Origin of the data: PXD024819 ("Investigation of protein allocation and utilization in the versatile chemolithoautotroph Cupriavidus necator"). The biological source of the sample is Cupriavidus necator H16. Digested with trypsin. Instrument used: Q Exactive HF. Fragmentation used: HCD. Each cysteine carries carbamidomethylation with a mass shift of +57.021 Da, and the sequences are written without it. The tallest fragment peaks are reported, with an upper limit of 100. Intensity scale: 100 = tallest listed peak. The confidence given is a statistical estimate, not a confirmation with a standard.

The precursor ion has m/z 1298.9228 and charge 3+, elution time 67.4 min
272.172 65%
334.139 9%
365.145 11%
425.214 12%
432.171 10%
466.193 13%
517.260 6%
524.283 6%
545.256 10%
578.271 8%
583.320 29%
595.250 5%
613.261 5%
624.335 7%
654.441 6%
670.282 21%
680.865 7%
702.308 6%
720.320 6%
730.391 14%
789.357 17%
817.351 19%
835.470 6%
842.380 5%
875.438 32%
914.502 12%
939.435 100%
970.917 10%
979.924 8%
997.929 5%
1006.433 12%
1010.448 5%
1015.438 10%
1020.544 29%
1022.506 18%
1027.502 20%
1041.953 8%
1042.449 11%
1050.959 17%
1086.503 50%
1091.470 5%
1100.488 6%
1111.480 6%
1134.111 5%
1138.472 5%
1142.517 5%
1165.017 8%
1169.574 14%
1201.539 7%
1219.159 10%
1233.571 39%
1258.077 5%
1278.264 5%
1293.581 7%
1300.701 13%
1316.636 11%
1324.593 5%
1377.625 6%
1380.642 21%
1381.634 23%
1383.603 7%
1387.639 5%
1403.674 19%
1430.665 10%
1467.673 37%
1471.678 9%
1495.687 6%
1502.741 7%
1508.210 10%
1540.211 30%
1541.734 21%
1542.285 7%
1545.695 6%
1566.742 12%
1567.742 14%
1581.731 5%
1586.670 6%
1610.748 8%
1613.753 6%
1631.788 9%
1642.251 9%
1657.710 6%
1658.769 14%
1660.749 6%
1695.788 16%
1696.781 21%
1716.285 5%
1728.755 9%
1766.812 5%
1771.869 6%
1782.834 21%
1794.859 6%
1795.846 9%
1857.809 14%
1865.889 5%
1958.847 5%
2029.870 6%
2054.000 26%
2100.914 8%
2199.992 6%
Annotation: 425.214 -> y3 +YSR, 524.283 -> y4 +V, 842.380 -> y7 +GM(ox)N, 939.435 -> y8 +P, 1086.503 -> y9 +F, 1233.571 -> y10 +F, 1380.642 -> y11 +F, 1467.673 -> y12 +S, 1566.742 -> y13 +V, 1695.788 -> y14 +E, 1794.859 -> y15 +V, 1865.889 -> y16 +A, 334.139 -> b3 +ADF, 720.320 -> b7, 1091.470 -> b11, 1586.670 -> b16, 1657.710 -> b17 +A, 1728.755 -> b18 +A, 1958.847 -> b20 +ET, 979.924 -> b20²⁺, 2029.870 -> b21 +A, 1015.438 -> b21²⁺, 2100.914 -> b22 +A, 1050.959 -> b22²⁺, 2199.992 -> b23 +V, 1100.488 -> b23²⁺, 1165.017 -> b24²⁺ +E, 1258.077 -> b26²⁺ +VS, 875.438 -> y8-CH4SO, 1022.506 -> y9-CH4SO, 1169.574 -> y10-CH4SO, 1316.636 -> y11-CH4SO, 1403.674 -> y12-CH4SO, 1502.741 -> y13-CH4SO, 1631.788 -> y14-CH4SO, 702.308 -> b7-H2O, 970.917 -> b20-H2O²⁺, 1006.433 -> b21-H2O²⁺, 1041.953 -> b22-H2O²⁺, 1042.449 -> b22-NH3²⁺, 1381.634 -> y11 iso1, 1567.742 -> y13 iso1, 1696.781 -> y14 iso1
Candidate: ADFADSIDANAVHGSDAAETAAVEVSFFFPGM(ox)NVYSR, very high, 99%
Modified residues: oxidation on M32
Monoisotopic mass: 3893.7479 Da
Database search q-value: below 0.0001
Protein match: Nucleoside diphosphate kinase (ndk, Q0K958)
Location: 105-141
Taxon: Cupriavidus necator
Measured neutral mass: 3893.747 Da